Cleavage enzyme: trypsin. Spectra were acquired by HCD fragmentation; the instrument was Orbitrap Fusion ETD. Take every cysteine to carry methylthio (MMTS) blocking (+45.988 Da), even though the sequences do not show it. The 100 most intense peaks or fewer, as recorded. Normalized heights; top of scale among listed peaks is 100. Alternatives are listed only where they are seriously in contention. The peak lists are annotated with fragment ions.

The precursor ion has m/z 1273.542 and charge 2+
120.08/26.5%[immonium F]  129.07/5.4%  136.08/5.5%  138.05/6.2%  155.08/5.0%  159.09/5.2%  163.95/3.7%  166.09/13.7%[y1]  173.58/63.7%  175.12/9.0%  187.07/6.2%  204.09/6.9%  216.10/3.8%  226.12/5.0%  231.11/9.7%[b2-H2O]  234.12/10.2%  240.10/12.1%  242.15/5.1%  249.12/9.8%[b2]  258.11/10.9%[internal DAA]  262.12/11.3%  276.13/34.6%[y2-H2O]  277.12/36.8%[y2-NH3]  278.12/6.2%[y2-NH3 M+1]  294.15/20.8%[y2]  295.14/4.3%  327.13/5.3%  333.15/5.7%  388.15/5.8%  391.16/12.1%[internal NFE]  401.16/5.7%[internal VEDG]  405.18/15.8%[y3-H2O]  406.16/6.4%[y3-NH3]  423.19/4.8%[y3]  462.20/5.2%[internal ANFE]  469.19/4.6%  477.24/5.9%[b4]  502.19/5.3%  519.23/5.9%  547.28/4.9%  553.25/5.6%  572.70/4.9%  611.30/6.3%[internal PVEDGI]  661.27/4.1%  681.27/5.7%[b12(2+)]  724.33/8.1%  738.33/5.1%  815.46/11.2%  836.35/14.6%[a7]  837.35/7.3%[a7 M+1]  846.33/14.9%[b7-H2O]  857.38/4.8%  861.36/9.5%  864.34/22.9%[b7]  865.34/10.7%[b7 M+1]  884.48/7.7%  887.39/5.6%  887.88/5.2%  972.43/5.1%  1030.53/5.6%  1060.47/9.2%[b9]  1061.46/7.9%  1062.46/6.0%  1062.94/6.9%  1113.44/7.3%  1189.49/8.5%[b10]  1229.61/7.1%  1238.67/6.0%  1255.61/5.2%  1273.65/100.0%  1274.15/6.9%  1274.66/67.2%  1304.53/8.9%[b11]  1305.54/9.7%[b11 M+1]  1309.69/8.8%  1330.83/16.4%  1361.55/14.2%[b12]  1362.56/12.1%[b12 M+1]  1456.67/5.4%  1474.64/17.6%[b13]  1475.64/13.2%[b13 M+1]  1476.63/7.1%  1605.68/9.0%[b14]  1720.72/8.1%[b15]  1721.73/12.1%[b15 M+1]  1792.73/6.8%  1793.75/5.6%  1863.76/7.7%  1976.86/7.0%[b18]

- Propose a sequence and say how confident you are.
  {"FTLDCTHPVEDGIMDAANFEQF": 0.99}

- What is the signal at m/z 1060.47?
  The signal at m/z 1060.47 is annotated b9: the first 9 residues (FTLDCTHPV), charge 1+.

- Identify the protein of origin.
  Large ribosomal subunit protein eL22 (Rpl22, P67984), residues 21 to 42.